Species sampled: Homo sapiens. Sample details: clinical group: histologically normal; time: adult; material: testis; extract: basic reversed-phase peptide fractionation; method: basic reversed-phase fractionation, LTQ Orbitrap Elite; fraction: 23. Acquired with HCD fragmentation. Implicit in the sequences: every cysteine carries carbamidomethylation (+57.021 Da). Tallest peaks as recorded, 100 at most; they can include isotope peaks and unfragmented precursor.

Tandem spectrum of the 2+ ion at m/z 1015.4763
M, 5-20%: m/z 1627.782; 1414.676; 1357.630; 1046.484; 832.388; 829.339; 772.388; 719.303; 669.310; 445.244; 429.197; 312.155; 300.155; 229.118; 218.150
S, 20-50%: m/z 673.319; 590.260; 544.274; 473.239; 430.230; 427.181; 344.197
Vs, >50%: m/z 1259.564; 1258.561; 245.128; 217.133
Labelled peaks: 218.150: y2 | 430.230: y4 | 590.260: y5 | 719.303: y6 | 832.388: y7 | 1046.484: y9 | 1258.561: y11 | 1357.630: y12 | 245.128: b2 | 344.197: b3 | 473.239: b4 | 544.274: b5 | 673.319: b6 | 772.388: b7 | 217.133: a2 | 445.244: a4 | 229.118: internal VE | 300.155: internal VEA | 312.155: internal VPD | 427.181: internal PDVD | 429.197: internal VEAE | 669.310: internal PDVDLE | 1259.564: y11 iso1
Match: PFVEAEVPDVDLECPDAK (99%)
Modified residues: only the fixed ones; Elemental formula: C89H136N20O32S; Calculated monoisotopic mass: 2028.9350 Da; Bonds covered: 12 of 17; Source protein: Neuroblast differentiation-associated protein AHNAK (AHNAK, Q09666); Precursor neutral mass: 2028.938 Da; Residues the ladder does not order: P1-F2, P8-D9, V10-D11, P15-D16, A17-K18